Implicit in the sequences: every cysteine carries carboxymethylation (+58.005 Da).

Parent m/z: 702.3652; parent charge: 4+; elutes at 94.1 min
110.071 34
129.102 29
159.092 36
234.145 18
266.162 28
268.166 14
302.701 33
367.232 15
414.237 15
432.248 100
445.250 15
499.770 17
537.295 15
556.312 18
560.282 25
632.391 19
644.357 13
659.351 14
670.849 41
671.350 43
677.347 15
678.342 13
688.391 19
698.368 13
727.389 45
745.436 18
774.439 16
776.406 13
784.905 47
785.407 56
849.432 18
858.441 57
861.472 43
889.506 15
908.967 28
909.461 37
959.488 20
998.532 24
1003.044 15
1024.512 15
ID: HKPGIVQETTFDLGGDIHSGTALPTSK [99%]
PTMs: none
Molecular formula: C123H196N34O41
Calculated mass: 2805.4297 Da
Intensity explained: 77%
Backbone bonds with an ion: 14 of 26
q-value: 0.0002
Species: Homo sapiens
Residues the ladder does not order: H1-K2, P3-V6, Q7-E8, G14-D16, G20-L23, P24-T25, S26-K27
Peaks accounted for: 110.071: immonium H, 129.102: y1-H2O, 234.145: y2, 266.162: b2, 268.166: int(PGI), 414.237: y4-H2O, 432.248: y4, 445.250: b8++, 499.770: y10++, 537.295: b10-H2O++, 556.312: y11++, 632.391: b6, 670.849: y14++, 671.350: y14++ isotope, 677.347: b12++, 678.342: b19+++, 727.389: y15++, 774.439: y8, 784.905: y16++, 785.407: y16++ isotope, 849.432: y17-H2O++, 858.441: y17++, 861.472: y9, 908.967: y18++, 909.461: y18++ isotope, 959.488: y19++, 998.532: y10

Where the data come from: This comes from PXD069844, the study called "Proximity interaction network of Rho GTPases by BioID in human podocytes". In terms of species, the sample is from Homo sapiens. The sample: material: immortalized podocytes, streptavidin pulldown; treatment: BioID bait Rac1; genotype: nucleotide-free mutant. The digest was prepared with trypsin. Spectra were acquired on Orbitrap Fusion.